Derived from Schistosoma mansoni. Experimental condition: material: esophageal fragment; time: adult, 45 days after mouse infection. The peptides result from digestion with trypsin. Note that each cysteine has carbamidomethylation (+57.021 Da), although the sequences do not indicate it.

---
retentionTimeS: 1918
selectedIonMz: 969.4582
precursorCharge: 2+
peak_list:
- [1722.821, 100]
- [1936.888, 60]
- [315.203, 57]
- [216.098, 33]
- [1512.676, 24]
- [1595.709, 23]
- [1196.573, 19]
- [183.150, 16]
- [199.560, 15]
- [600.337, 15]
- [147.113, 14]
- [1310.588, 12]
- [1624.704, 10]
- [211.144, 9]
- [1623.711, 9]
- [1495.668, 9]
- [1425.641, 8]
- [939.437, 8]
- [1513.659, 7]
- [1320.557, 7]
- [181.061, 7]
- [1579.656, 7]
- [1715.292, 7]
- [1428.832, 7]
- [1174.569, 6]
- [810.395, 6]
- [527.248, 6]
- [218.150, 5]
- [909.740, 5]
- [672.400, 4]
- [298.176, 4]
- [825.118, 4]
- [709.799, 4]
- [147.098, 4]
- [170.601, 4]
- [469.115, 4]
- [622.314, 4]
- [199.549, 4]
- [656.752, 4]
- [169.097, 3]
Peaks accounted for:
m/z 147.113: y1
m/z 218.150: y2
m/z 315.203: y3
m/z 600.337: y6
m/z 939.437: y9
m/z 1196.573: y12
m/z 1425.641: y14
m/z 1512.676: y15
m/z 1722.821: y17
m/z 216.098: b2
m/z 1623.711: b16
m/z 298.176: y3-NH3
m/z 1495.668: y15-NH3
m/z 1320.557: b13-H2O
m/z 1595.709: a16
m/z 169.097: internal PA
m/z 183.150: internal PL-CO
m/z 211.144: internal PL
m/z 527.248: internal PLSND
m/z 1624.704: b16 isotope
Possible peptides:
1. SQPLSNDSAVESTPSTPAK, carrying a sodium ion in place of a proton (+21.982 Da) at an undetermined site | 90%
Species: Schistosoma mansoni